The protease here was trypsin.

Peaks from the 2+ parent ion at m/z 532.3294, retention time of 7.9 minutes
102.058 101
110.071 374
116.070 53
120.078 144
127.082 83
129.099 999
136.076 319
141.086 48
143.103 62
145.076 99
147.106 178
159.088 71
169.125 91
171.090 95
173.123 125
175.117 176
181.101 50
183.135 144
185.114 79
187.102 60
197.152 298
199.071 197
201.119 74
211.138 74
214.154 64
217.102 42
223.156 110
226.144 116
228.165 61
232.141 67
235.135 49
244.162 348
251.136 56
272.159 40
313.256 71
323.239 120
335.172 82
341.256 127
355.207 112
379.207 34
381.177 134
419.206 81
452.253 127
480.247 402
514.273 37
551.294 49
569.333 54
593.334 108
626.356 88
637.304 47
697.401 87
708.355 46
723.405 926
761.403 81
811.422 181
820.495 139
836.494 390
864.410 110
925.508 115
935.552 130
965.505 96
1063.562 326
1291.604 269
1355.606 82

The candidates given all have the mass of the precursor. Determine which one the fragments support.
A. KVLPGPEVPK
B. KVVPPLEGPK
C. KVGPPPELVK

A, peptide KVLPGPEVPK.

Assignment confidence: 99%
Assigned peaks: 244.16 (y2) | 313.26 (a3) | 323.24 (b3-H2O) | 341.26 (b3) | 381.18 (internal-PGPE) | 480.25 (internal-PGPEV) | 569.33 (y5) | 626.36 (y6) | 723.41 (y7) | 820.50 (b8) | 836.49 (y8) | 935.55 (y9)